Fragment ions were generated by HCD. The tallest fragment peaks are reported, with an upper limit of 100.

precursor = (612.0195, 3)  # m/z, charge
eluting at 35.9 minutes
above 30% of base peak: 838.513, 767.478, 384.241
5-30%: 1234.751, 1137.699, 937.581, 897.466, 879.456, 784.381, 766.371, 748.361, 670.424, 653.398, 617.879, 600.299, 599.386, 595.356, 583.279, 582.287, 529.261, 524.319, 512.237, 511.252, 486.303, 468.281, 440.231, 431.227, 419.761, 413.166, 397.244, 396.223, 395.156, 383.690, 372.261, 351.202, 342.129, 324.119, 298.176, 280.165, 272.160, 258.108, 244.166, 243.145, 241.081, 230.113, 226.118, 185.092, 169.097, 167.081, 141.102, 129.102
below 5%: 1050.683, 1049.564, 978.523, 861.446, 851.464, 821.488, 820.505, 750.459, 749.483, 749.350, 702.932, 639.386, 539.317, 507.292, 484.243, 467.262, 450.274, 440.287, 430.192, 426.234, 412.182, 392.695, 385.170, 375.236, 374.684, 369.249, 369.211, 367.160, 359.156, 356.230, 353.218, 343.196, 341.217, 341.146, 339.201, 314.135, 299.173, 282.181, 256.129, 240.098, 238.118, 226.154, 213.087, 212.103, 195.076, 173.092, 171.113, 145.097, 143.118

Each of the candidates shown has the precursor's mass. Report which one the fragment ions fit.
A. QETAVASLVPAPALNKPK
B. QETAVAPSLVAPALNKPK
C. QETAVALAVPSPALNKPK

B
For the b and y ions, the match counts are 19 for A, 22 for B and 16 for C.

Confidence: 99%
Annotation: y1-H2O (129.102) | int AP-CO (141.102) | int AV-CO (143.118) | int TA-CO (145.097) | int PS-H2O (167.081) | int AP (169.097) | int AV (171.113) | int TA (173.092) | int PS (185.092) | y2-H2O (226.154) | a2 (230.113) | int APS-H2O (238.118) | b2-H2O (240.098) | b2-NH3 (241.081) | int NK (243.145) | y2 (244.166) | int APS (256.129) | b2 (258.108) | int TAV (272.160) | int PSL-H2O (280.165) | int PAL (282.181) | int PSL (298.176) | int ALN (299.173) | int AVAP (339.201) | b3-H2O (341.146) | b3-NH3 (342.129) | int TAVA (343.196) | int APAL (353.218) | int LNK (356.230) | b3 (359.156) | int APSL (369.211) | y3 (372.261) | y7 2+ (384.241) | int PALN (396.223) | int PSLV (397.244) | b4-H2O (412.182) | b4-NH3 (413.166) | y8 2+ (419.761) | b4 (430.192) | int PSLVA (468.281) | y4 (486.303) | b5-H2O (511.252) | b5-NH3 (512.237) | int PALNK (524.319) | b5 (529.261) | b6-H2O (582.287) | y5 (599.386) | b6 (600.299) | y12 2+ (617.879) | y13 2+ (653.398) | y6 (670.424) | y14 2+ (702.932) | b8-H2O (766.371) | y7 (767.478) | b8 (784.381) | y8-NH3 (821.488) | y8 (838.513) | b9-H2O (879.456) | b9 (897.466) | y9 (937.581) | b10-H2O (978.523) | b11-H2O (1049.564) | y11 (1137.699) | y12 (1234.751)